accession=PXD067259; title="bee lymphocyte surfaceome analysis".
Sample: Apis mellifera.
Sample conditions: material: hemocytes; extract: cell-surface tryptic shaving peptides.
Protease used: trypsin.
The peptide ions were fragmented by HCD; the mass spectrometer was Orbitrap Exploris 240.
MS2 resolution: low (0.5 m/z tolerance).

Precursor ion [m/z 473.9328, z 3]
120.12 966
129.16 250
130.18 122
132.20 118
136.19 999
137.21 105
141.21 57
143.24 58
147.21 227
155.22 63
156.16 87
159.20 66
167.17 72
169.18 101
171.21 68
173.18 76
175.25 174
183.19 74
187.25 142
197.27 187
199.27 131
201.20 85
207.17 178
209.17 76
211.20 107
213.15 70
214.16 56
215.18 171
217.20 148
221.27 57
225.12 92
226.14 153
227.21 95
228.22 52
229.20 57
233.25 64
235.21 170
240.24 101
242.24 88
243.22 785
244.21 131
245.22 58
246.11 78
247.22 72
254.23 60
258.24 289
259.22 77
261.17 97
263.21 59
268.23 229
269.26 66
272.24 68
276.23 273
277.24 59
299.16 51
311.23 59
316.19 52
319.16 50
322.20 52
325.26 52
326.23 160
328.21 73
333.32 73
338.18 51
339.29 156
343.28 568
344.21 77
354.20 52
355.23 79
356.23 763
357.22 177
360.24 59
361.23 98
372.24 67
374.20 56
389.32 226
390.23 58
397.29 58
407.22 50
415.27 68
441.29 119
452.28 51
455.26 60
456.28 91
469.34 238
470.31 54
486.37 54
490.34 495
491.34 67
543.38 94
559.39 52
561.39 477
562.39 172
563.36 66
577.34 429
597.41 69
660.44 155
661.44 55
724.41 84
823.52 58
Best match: NQLIQYVATLEK
Chance of being right: 99%
PTMs: none | Monoisotopic mass: 1418.7769 Da | Error: -0.3 ppm | Bonds covered: 10 of 11 | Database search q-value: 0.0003 | Protein: Hexamerin 110 (Hex110, A0A7M6UMR7) | Residues whose order the peaks leave open: N1-Q2
Assigned peaks: 136.19 -> Y immonium, 243.22 -> b(2), 356.23 -> b(3), 490.34 -> y(4), 561.39 -> y(5), 258.24 -> y(2)-18, 276.23 -> y(2), 129.16 -> y(1)-18, 469.34 -> b(4), 147.21 -> y(1), 389.32 -> y(3), 357.22 -> b(3) 13C, 562.39 -> y(5) 13C, 215.18 -> a(2), 660.44 -> y(6), 226.14 -> b(2)-17, 543.38 -> y(5)-18, 225.12 -> b(2)-18, 328.21 -> a(3), 597.41 -> b(5), 491.34 -> y(4) 13C, 823.52 -> y(7), 390.23 -> y(3) 13C, 661.44 -> y(6) 13C, 470.31 -> b(4) 13C, 452.28 -> b(4)-17